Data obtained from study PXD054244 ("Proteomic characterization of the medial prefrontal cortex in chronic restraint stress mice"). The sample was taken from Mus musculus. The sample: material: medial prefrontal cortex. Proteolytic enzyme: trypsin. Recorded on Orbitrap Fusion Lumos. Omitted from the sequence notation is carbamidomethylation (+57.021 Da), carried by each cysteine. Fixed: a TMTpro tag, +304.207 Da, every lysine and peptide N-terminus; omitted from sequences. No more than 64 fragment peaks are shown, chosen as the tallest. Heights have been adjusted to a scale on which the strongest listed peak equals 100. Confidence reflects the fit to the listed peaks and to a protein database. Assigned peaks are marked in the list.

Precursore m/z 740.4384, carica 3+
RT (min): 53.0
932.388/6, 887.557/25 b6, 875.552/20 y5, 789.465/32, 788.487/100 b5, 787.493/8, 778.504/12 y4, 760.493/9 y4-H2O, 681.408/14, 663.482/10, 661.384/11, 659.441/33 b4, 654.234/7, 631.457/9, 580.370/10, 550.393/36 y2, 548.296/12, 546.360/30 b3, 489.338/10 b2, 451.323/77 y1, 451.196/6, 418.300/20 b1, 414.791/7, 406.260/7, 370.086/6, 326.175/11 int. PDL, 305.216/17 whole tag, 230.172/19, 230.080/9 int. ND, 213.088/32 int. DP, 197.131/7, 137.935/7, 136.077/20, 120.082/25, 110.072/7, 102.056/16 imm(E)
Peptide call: LAGLEVLNDDPDLVK
Est. probability: 90%
Competing matches: none in contention
Chemical formula: C87[13C]14H169N19[15N]4O31
Calculated mass: 2218.2706 Da
Error: +10.3 ppm
Intensity explained: 67%
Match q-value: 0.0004
Species: Mus musculus